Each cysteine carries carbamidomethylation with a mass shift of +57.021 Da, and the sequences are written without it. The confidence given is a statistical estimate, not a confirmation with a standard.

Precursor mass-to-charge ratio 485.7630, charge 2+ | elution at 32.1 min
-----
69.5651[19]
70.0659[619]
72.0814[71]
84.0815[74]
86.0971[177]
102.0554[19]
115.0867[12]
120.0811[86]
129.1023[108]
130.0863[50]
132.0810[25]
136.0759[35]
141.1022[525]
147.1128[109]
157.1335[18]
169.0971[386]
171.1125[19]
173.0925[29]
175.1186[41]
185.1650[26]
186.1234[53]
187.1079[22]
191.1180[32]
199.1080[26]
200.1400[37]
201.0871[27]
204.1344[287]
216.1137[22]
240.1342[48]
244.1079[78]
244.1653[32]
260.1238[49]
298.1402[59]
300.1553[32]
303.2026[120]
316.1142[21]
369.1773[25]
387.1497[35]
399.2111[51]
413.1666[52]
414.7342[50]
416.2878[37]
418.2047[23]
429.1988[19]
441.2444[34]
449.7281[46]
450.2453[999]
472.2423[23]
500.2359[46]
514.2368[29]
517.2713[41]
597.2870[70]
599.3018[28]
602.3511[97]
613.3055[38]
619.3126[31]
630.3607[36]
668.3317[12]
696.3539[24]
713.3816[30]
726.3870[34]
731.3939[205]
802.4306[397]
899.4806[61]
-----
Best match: APAEDAIVGK 99%
Precursor error: -1.7 ppm
Explained intensity: 83%
Bond coverage: 9 of 9
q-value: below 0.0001
Interpreted peaks: 70.07 Imm-P, 72.08 Imm-V, 84.08 Imm-K-NH3, 86.10 Imm-L/I, 102.06 Imm-E, 129.10 y1-H2O, 130.09 y1-NH3, 141.10 a2, 147.11 y1, 169.10 b2, 173.09 internal AE-CO, 186.12 y2-H2O, 187.11 y2-NH3, 201.09 internal AE, 204.13 y2, 240.13 b3, 244.17 y5²⁺, 298.14 internal PAE, 300.16 internal DAI, 303.20 y3, 316.11 internal AED, 369.18 b4, 387.15 internal AEDA, 413.17 internal PAED, 416.29 y4, 429.20 internal EDAI, 441.24 y9-H2O²⁺, 450.25 y9²⁺, 597.29 internal PAEDAI, 602.35 y6, 668.33 b7, 713.38 y7-H2O, 731.39 y7, 802.43 y8, 899.48 y9

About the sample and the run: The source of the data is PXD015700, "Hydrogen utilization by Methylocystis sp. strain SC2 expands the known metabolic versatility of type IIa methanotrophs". Material from Methylocystis hydrogenophila was analysed. enzyme=trypsin. MS/MS acquired on Q Exactive.